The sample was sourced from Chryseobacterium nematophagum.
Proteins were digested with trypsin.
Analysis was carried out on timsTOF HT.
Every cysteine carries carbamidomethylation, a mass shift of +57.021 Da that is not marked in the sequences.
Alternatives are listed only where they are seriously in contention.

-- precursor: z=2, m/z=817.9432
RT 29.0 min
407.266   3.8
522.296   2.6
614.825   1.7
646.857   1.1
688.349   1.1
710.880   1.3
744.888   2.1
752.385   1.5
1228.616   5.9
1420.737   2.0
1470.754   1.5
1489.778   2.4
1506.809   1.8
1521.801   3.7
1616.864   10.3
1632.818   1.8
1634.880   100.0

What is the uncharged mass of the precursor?
1633.872 Da, the result of (m/z minus 1.00728) times 2.

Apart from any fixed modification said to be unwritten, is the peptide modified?
Affirmative: deamidation on N10.

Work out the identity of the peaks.
| m/z | ion |
|---|---|
| 407.266 | y3 |
| 522.296 | y4 |
| 688.349 | b11^2+ |
| 710.880 | y11^2+ |
| 744.888 | b12^2+ |
| 752.385 | y12-18^2+ |
| 1228.616 | b10 |
| 1420.737 | y11 |
| 1470.754 | b12-18 |
| 1521.801 | y12 |
| 1634.880 | parent |

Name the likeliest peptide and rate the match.
- LTEEEKNRLN(+0.98)FLK 0.95
- LTEEEKN(+0.98)RLNFLK 0.05